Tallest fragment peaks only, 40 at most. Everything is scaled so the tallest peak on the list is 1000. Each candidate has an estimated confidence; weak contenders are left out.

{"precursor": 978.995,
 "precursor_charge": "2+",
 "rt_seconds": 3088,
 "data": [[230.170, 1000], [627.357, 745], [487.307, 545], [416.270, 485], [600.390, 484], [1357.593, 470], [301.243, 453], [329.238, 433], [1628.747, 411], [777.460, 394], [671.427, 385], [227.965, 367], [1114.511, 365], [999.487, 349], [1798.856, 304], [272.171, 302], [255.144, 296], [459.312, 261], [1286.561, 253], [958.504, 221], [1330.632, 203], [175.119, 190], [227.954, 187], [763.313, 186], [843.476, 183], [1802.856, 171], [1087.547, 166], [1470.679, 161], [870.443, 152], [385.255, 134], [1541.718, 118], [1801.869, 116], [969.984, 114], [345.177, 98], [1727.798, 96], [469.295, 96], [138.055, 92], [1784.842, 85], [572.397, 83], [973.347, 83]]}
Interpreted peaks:
175.12: y(1)
230.17: cleaved tag
255.14: y(2)-NH3
272.17: y(2)
301.24: a(1)
329.24: b(1)
385.26: y(3)
416.27: b(2)
459.31: a(3)
469.30: b(3)-H2O
487.31: b(3)
572.40: a(4)
600.39: b(4)
627.36: y(5)
671.43: b(5)
843.48: b(7)
870.44: y(7)
958.50: b(8)
969.98: parent-H2O^2
999.49: y(8)
1087.55: b(9)
1114.51: y(9)
1286.56: y(11)
1330.63: b(11)
1357.59: y(12)
1470.68: y(13)
1541.72: y(14)
1628.75: y(15)
Proposed sequence: [+229.1629]-VSAIAGDDEQDQNIPR
Est. probability: 99%
Modifications: a TMT 6/10/11-plex tag on the N-terminus; Chemical formula: C78[13C]4H134N23[15N]O31; Matched intensity: 81%; Bond coverage: 12 of 15; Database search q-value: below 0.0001; From protein: Fragile X messenger ribonucleoprotein 1 homolog (Fmr1, Q9NFU0); Residues: 321-336; Species: Drosophila melanogaster

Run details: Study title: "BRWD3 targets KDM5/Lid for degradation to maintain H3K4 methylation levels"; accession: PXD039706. The sample was sourced from Drosophila melanogaster. 18-24 h embryos lysed in NP40 buffer; anti-HA magnetic bead IP; methanol/chloroform precipitation, trypsin digestion, TMT10plex labelling, pooled; MudPIT (C18/SCX) nanoLC-MS/MS with data-dependent HCD on Orbitrap. The sample: material: embryos; time: 18-24 h after egg laying; extract: anti-HA immunoprecipitation; mixed conditions: BRWD3-HA IP and Oregon-R control IP, 3 replicates each. Proteolysis was carried out with trypsin. Precursors were fragmented using HCD; instrument: Orbitrap Fusion.